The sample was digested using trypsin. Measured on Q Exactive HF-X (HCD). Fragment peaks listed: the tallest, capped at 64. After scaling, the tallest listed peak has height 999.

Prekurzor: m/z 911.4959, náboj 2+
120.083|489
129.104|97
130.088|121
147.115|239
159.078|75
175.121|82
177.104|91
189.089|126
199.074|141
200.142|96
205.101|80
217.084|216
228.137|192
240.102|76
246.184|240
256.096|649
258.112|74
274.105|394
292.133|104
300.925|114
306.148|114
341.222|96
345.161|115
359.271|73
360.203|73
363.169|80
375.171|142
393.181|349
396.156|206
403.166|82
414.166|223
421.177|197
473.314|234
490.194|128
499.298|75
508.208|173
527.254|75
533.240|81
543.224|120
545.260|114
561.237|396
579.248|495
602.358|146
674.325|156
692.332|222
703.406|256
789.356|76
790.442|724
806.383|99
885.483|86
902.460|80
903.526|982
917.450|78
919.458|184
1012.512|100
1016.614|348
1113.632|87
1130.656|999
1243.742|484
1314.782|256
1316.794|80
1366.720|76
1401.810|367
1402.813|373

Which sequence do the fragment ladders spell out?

At charge 2+, a precursor m/z of 911.4959 gives a neutral mass of 1820.977 Da.

From the C-terminus, the y series, with water plus one proton (19.018) as its origin:
y1 147.115: +128.097 = K
y2 246.184: +99.069 = V
y3 359.271: +113.087 = L/I
y4 473.314: +114.043 = N
y5 602.358: +129.044 = E
y6 703.406: +101.048 = T
y7 790.442: +87.036 = S
y8 903.526: +113.084 = L/I
y9 1016.614: +113.088 = L/I
y10 1130.656: +114.042 = N
y11 1243.742: +113.086 = L/I
y12 1314.782: +71.040 = A
y13 1401.810: +87.028 = S
Interval from the last y ion to the full peptide (MH+): 420.17 = residues left unassigned

The b ions, taken from the N-terminus, build up from a proton (1.007):
b2 217.084: +216.077 = possibly C + L/I, or D + T, or E + S
b3 274.105: +57.021 = G
b4 421.177: +147.072 = F
b5 508.208: +87.031 = S
b6 579.248: +71.040 = A
b7 692.332: +113.084 = L/I
b8 806.383: +114.051 = N
b9 919.458: +113.075 = L/I

The steps fix {216.077}GFSALNLLSTENLVK, where a mass stands for residues that they leave open. L = Leu or Ile.

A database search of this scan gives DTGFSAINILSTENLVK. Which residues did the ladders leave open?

216.077: DT, 216.075 by calculation
Its calculated mass is 1820.952 Da, and the precursor gives 1820.977.

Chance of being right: 99%
Ion assignments: 147.115 is y1 +K, 246.184 is y2 +V, 359.271 is y3 +L, 473.314 is y4 +N, 602.358 is y5 +E, 703.406 is y6 +T, 790.442 is y7 +S, 903.526 is y8 +L, 1016.614 is y9 +I, 1130.656 is y10 +N, 1243.742 is y11 +I, 1314.782 is y12 +A, 1401.810 is y13 +S, 217.084 is b2 +DT, 274.105 is b3 +G, 421.177 is b4 +F, 508.208 is b5 +S, 579.248 is b6 +A, 692.332 is b7 +I, 806.383 is b8 +N, 919.458 is b9 +I, 129.104 is y1-H2O, 130.088 is y1-NH3, 1113.632 is y10-NH3, 199.074 is b2-H2O, 256.096 is b3-H2O, 403.166 is b4-H2O, 490.194 is b5-H2O, 561.237 is b6-H2O, 674.325 is b7-H2O, 789.356 is b8-NH3, 189.089 is a2, 393.181 is a4, 159.078 is int. TG, 177.104 is int. GF-CO, 200.142 is int. IN-CO, 205.101 is int. GF, 228.137 is int. IN, 292.133 is int. GFS, 306.148 is int. TGF, 341.222 is int. INI, 363.169 is int. GFSA, 120.083 is immonium F, 1402.813 is y13 isotope